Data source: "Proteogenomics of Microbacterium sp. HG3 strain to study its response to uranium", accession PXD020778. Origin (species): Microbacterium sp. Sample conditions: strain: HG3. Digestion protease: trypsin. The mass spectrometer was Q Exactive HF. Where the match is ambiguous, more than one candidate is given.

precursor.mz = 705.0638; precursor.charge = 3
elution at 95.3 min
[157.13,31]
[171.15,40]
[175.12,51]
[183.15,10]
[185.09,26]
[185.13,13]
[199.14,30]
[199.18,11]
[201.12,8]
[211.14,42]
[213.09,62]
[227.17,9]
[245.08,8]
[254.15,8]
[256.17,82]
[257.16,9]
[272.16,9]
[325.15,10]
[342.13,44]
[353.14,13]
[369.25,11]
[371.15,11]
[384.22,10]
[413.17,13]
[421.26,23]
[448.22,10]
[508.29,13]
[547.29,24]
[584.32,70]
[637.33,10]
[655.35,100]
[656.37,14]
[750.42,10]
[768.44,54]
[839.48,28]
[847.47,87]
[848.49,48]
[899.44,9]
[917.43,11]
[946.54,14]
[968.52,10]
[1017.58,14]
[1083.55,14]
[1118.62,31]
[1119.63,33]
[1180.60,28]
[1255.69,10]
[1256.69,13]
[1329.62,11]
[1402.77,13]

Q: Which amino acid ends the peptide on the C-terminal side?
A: Residue: arginine (R).

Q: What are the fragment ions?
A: 175.12 = y1, 508.29 = y4, 637.33 = y5, 750.42 = y6, 847.47 = y7, 946.54 = y8, 1017.58 = y9, 1118.62 = y10, 1255.69 = y11, 1402.77 = y12, 256.17 = b3, 369.25 = b4, 584.32 = b12^2, 254.15 = internal LAS-H2O, 272.16 = internal LAS, 1119.63 = y10 isotope, 1256.69 = y11 isotope

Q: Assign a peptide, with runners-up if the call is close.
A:
1) AAILASLAFHTAVPLEAVYR (0.99)

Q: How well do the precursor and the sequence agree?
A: Error in ppm: -1.7 (calculated m/z 705.0650).

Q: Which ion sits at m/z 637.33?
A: Ion: y5. m/z: 637.33. Corresponds to the last 5 residues (EAVYR), charge 1+.